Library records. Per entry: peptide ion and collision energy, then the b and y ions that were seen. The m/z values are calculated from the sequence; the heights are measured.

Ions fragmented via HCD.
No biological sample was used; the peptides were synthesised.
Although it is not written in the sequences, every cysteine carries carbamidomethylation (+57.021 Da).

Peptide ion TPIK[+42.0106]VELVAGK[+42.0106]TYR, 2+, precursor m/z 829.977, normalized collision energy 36
```
175.119	130 y1
199.108	230 b2
312.192	170 b3
338.182	60 y2
439.230	60 y3
482.297	390 b4
581.366	70 b5
666.357	220 y5
710.408	80 b6
737.394	400 y6
823.492	20 b7
836.462	430 y7
949.547	470 y8
1078.589	1000 y9
1177.658	970 y10
1347.763	550 y11
1460.847	160 y12
```

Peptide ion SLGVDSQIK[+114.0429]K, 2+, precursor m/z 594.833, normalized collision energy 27
```
147.113	150 y1
201.123	340 b2
258.145	410 b3
357.213	120 b4
359.216	20 y5^2
389.251	220 y2
416.730	60 y6^2
466.264	50 y7^2
472.240	60 b5
494.775	460 y8^2
502.335	160 y3
551.317	110 y9^2
630.393	90 y4
687.331	30 b7
717.425	310 y5
800.415	30 b8
832.452	970 y6
931.521	140 y7
988.542	1000 y8
1042.553	90 b9
```

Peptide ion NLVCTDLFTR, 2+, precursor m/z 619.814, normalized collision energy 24
```
175.119	20 y1
228.134	540 b2
276.167	40 y2
327.203	380 b3
423.235	50 y3
456.716	60 y7^2
487.233	30 b4
506.250	190 y8^2
536.319	50 y4
562.792	30 y9^2
651.346	60 y5
752.394	210 y6
912.424	1000 y7
1011.493	730 y8
```

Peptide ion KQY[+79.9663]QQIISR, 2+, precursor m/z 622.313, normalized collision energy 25
```
175.119	260 y1
257.161	130 b2
262.151	690 y2
375.235	780 y3
488.319	290 y4
500.190	120 b3
558.266	980 y8^2
616.378	230 y5
628.249	120 b4
744.436	220 y6
756.308	130 b5
869.392	450 b6
982.476	540 b7
987.466	1000 y7
1069.508	130 b8
1115.525	710 y8
```

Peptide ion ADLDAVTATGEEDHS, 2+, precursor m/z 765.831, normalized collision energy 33
```
187.071	350 b2
243.109	370 y2
300.155	390 b3
358.136	240 y3
415.182	490 b4
486.219	420 b5
487.178	160 y4
585.288	80 b6
616.221	70 y5
673.242	360 y6
686.336	20 b7
774.290	430 y7
845.327	360 y8
946.375	1000 y9
1045.443	350 y10
1116.480	160 y11
1231.507	120 y12
1344.591	10 y13
```

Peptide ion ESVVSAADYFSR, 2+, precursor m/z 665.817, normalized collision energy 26
```
175.119	10 y1
217.082	80 b2
262.151	30 y2
316.150	230 b3
409.219	40 y3
415.219	60 b4
502.251	20 b5
508.246	30 y9^2
557.780	10 y10^2
572.283	100 y4
573.288	30 b6
687.310	140 y5
758.347	310 y6
759.352	80 b8
829.384	320 y7
916.416	1000 y8
1015.484	410 y9
1114.553	50 y10
```

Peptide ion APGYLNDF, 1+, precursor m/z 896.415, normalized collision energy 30
```
166.086	20 y1
169.097	310 b2
226.119	540 b3
281.113	110 y2
389.182	1000 b4
395.156	170 y3
502.266	610 b5
508.240	140 y4
616.309	240 b6
671.304	60 y5
731.336	370 b7
825.378	690 y7
```

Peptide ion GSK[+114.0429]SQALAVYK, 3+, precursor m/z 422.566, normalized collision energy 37
```
145.061	80 b2
147.113	460 y1
310.176	1000 y2
387.199	130 b3
409.245	210 y3
474.231	50 b4
480.282	480 y4
593.366	140 y5
602.289	30 b5
664.403	100 y6
673.326	110 b6
792.461	30 y7
```

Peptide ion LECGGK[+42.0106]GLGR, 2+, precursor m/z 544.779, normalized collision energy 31
```
175.119	60 y1
232.140	150 y2
243.134	280 b2
286.679	10 y5^2
315.190	20 y6^2
343.701	20 y7^2
345.224	60 y3
402.246	330 y4
403.165	50 b3
423.716	500 y8^2
488.237	20 y9^2
572.352	70 y5
629.373	180 y6
686.394	600 y7
846.425	1000 y8
975.468	140 y9
```

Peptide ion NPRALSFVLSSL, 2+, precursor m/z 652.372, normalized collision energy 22
```
132.102	70 y1
219.134	530 y2
306.166	550 y3
368.204	30 b3
393.716	40 b7^2
419.250	310 y4
439.241	20 b4
443.251	420 b8^2
499.793	700 b9^2
518.318	120 y5
543.309	550 b10^2
552.325	220 b5
586.825	110 b11^2
595.351	30 y11^2
639.357	120 b6
665.387	50 y6
752.419	60 y7
786.426	290 b7
885.494	970 b8
998.578	1000 b9
1085.610	500 b10
1172.642	30 b11
```